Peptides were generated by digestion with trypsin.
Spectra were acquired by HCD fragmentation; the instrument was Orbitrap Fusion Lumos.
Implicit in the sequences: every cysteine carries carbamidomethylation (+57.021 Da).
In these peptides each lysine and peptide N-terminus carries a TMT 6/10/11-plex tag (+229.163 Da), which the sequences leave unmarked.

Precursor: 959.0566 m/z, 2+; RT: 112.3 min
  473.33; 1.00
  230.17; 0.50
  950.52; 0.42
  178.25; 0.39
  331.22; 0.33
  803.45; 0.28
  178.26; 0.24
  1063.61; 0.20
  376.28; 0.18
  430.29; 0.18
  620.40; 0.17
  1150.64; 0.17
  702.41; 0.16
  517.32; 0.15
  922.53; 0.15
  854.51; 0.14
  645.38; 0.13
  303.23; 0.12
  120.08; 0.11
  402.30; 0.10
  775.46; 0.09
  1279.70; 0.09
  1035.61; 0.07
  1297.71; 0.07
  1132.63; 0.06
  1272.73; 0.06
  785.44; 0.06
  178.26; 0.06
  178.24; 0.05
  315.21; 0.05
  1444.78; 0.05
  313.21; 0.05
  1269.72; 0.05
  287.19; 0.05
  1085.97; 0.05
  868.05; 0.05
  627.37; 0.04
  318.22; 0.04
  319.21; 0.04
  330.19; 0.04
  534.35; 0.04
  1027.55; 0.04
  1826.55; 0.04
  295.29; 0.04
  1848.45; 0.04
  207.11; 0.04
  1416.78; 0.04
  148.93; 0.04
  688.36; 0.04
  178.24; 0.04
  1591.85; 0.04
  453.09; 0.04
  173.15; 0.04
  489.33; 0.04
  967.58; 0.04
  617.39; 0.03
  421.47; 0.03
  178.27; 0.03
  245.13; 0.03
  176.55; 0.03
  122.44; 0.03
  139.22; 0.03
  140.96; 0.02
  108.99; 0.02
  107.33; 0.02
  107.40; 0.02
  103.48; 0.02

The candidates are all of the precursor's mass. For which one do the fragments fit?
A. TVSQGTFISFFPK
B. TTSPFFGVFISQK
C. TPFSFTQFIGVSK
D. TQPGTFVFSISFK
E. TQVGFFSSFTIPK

Select A (TVSQGTFISFFPK).

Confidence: 99%
What each peak is: 120.08 is F immonium | 230.17 is tag ion | 245.13 is internal FP | 303.23 is a1 | 331.22 is b1 | 376.28 is y1 | 402.30 is a2 | 430.29 is b2 | 473.33 is y2 | 489.33 is a3 | 517.32 is b3 | 617.39 is a4 | 620.40 is y3 | 627.37 is b4-H2O | 645.38 is b4 | 702.41 is b5 | 775.46 is a6 | 785.44 is b6-H2O | 803.45 is b6 | 854.51 is y5 | 922.53 is a7 | 950.52 is b7 | 967.58 is y6 | 1035.61 is a8 | 1063.61 is b8 | 1132.63 is b9-H2O | 1150.64 is b9 | 1269.72 is a10 | 1272.73 is y9 | 1279.70 is b10-H2O | 1297.71 is b10 | 1416.78 is a11 | 1444.78 is b11